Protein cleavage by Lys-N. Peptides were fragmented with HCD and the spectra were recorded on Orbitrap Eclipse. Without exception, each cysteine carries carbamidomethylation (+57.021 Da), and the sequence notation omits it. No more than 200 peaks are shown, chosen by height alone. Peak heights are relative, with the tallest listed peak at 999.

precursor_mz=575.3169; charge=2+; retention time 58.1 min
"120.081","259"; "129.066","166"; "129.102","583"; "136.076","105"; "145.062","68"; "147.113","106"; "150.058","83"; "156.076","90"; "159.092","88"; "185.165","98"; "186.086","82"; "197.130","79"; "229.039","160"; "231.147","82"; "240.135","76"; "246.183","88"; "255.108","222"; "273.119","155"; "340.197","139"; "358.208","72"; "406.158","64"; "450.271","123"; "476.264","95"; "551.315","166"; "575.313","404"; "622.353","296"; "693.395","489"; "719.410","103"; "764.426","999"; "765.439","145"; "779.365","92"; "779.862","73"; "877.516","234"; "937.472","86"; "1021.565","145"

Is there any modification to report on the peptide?
No, nothing to report.

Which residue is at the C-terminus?
Lysine (K)

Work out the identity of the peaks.
y1 147.113
y2 246.183
y4 450.271
y5 551.315
y6 622.353
y7 693.395
y8 764.426
y9 877.516
y11 1021.565
b2 129.066
b3 186.086
b4 273.119
y1-H2O 129.102
b4-H2O 255.108
prec++ 575.313
GS internal 145.062
Imm-F 120.081

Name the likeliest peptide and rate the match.
GAGSIAAATGFVK
Assignment confidence: confident

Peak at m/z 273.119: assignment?
m/z 273.119 is due to b4, that is, the first 4 residues (GAGS), charge 1+.